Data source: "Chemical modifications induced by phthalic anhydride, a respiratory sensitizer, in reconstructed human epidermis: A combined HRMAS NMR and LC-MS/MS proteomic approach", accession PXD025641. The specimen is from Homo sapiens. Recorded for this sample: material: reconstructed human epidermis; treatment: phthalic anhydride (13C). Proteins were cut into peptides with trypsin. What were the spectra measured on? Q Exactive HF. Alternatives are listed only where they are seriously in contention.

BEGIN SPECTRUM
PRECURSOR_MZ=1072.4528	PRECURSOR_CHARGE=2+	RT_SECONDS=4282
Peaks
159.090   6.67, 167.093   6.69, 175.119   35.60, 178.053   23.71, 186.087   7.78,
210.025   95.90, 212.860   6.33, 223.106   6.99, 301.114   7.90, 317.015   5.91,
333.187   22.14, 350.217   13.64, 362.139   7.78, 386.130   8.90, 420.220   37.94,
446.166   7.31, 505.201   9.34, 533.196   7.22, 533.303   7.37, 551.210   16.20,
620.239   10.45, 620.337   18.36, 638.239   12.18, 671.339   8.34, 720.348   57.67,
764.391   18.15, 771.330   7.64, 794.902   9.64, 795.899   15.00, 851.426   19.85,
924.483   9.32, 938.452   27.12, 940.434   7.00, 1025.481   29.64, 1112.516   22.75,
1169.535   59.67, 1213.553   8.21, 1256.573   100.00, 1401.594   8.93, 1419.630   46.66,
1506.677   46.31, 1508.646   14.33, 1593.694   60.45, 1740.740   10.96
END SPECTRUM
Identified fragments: 175.119 (y1 +R) | 333.187 (y3 +SA) | 420.220 (y4 +S) | 533.303 (y5 +I) | 620.337 (y6 +S) | 764.391 (y8 +GS) | 851.426 (y9 +S) | 938.452 (y10 +S) | 1025.481 (y11 +S) | 1112.516 (y12 +S) | 1169.535 (y13 +G) | 1256.573 (y14 +S) | 1419.630 (y15 +Y) | 1506.677 (y16 +S) | 1593.694 (y17 +S) | 551.210 (b6) | 638.239 (b7 +S) | 386.130 (b5-H2O) | 533.196 (b6-H2O)
ID: GDSSGFSSYSGSSSSGSSISSAR
Certainty: secure
Mods: none | Elemental formula: C84H130N26O40 | Calculated monoisotopic mass: 2142.8938 Da | Error: -1.3 ppm | Bond coverage: 15 of 22 | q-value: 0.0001 | Taxon: Homo sapiens | Measured neutral mass: 2142.891 Da | Stretches of unproven order: G1-F6, G16-S17, S21-A22